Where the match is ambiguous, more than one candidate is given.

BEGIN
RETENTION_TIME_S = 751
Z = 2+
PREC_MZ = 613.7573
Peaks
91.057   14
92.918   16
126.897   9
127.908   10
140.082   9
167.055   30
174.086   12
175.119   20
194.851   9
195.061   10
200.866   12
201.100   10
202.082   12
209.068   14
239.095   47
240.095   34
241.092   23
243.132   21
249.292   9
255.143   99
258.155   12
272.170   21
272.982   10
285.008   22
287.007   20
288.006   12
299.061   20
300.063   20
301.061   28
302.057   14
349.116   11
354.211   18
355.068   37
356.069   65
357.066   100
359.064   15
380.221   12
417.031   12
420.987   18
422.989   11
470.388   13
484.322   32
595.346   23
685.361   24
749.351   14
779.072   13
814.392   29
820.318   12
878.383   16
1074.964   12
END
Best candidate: NSM[Oxidation]EGLQEM[Oxidation]R
ID confidence: 0.90
Next best: none
Mods: oxidation on M3 and oxidation on M9 | Molecular formula: C46H79N15O20S2 | Calculated mass: 1225.5067 Da | Intensity explained: 10% | Bond coverage: 4 of 9 | Observed mass: 1225.500 Da
What each peak is: 174.09 (a2), 175.12 (y1), 202.08 (b2), 258.16 (y2-CH4SO), 349.12 (b3), 685.36 (y6-CH4SO), 749.35 (y6)

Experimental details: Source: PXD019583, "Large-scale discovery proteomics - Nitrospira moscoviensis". Organism(s): Nitrospira moscoviensis. Experimental condition: run type: fraction series; strain: M-1; genome: NZ_CP011801.1; material: cells; medium: NOB mineral salts medium with nitrite; setting: membrane bioreactor, steady state; extract: soluble protein fraction, high pH reversed-phase fractionated; fraction: high pH fraction 2. The protease used was trypsin. Run on Q Exactive.